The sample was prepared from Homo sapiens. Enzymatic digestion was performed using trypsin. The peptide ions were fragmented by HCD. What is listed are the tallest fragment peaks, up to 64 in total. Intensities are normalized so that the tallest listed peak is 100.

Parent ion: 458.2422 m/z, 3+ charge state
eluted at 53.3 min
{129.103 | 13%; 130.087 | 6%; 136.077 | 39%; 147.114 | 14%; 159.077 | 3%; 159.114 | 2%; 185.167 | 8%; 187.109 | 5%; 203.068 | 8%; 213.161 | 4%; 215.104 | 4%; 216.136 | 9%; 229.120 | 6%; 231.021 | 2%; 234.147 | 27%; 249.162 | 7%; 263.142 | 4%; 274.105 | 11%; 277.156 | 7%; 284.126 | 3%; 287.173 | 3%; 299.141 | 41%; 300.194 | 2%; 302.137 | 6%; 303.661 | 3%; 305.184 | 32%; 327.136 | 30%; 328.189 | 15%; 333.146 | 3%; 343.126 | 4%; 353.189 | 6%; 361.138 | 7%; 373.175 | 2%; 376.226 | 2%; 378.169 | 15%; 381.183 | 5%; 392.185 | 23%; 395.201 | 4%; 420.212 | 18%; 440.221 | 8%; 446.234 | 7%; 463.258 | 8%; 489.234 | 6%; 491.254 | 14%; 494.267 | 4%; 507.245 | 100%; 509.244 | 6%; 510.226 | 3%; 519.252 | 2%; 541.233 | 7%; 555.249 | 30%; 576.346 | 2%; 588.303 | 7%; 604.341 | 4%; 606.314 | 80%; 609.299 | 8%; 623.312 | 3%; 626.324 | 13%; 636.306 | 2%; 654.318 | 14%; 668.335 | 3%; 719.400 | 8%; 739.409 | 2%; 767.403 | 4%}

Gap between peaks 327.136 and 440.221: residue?
The peaks are 113.085 apart, matching leucine or isoleucine (L/I) with residue mass 113.084.

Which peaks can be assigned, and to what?
y1-H2O (129.103) | y1-NH3 (130.087) | imm. Y (136.077) | y1 (147.114) | AS internal (159.077) | VS-CO internal (159.114) | VL-CO internal (185.167) | VS internal (187.109) | SD internal (203.068) | VL internal (213.161) | DV internal (215.104) | y2-H2O (216.136) | LD internal (229.120) | y2 (234.147) | YL-CO internal (249.162) | SDA internal (274.105) | YL internal (277.156) | VSD-H2O internal (284.126) | y3-H2O (287.173) | a2 (299.141) | LVS internal (300.194) | VSD internal (302.137) | y6 2+ (303.661) | y3 (305.184) | b2 (327.136) | LDV internal (328.189) | SDAS internal (361.138) | VSDA internal (373.175) | YLD internal (392.185) | y4 (420.212) | b3 (440.221) | y5-H2O (489.234) | YLDV internal (491.254) | y5 (507.245) | b4 (555.249) | y6-H2O (588.303) | y6 (606.314) | a5 (626.324) | b5-H2O (636.306) | b5 (654.318) | y7 (719.400) | a6 (739.409) | b6 (767.403)

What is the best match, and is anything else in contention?
- YYLDVLVSDASK, probability 99%

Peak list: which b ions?
b2, b3, b4, b5 and b6.

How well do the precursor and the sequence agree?
Calculated m/z 458.2380 implies an error of +9.1 ppm.

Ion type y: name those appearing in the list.
y1, y2, y3, y4, y5, y6 and y7.

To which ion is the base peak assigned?
The peak at m/z 507.245 is y5: the last 5 residues (SDASK), charge 1+.